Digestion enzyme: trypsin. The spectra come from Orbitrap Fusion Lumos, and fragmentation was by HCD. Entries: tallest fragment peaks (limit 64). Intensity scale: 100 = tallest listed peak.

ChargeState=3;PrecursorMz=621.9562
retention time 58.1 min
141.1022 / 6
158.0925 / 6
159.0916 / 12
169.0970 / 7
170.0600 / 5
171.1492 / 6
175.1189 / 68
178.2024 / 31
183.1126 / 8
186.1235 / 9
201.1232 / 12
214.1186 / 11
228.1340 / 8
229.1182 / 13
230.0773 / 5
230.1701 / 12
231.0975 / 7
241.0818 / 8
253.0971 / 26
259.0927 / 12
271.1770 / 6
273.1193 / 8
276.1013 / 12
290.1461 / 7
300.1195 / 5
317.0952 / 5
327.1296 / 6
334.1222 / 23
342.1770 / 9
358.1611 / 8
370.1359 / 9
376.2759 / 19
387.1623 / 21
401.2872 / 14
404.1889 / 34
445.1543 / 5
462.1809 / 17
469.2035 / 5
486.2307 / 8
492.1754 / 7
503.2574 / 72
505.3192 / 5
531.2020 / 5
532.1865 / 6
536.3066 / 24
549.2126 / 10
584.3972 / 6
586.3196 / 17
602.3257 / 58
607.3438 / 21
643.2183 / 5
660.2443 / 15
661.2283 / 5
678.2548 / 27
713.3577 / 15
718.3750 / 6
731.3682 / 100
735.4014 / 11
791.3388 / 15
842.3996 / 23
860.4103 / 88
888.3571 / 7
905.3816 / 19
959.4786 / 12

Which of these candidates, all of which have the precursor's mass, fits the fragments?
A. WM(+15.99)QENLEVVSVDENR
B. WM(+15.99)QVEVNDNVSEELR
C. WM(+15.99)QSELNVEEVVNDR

Option C, WM(+15.99)QSELNVEEVVNDR.

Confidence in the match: confident, 98%
Identified fragments: 175.12 y1, 290.15 y2, 404.19 y3, 503.26 y4, 602.33 y5, 731.37 y6, 860.41 y7, 959.48 y8, 334.12 b2, 462.18 b3, 549.21 b4, 678.25 b5, 791.34 b6, 905.38 b7, 158.09 y1-NH3, 273.12 y2-NH3, 387.16 y3-NH3, 486.23 y4-NH3, 713.36 y6-H2O, 842.40 y7-H2O, 445.15 b3-NH3, 531.20 b4-H2O, 532.19 b4-NH3, 660.24 b5-H2O, 661.23 b5-NH3, 888.36 b7-NH3, 186.12 internal-NV-CO, 201.12 internal-VE-CO, 214.12 internal-NV, 228.13 internal-LN, 229.12 internal-VE, 230.08 internal-ND, 231.10 internal-EE-CO, 241.08 internal-EE-H2O, 259.09 internal-EE, 276.10 internal-M(+15.99)Q, 358.16 internal-VEE, 492.18 internal-M(+15.99)QSE, 159.09 imm W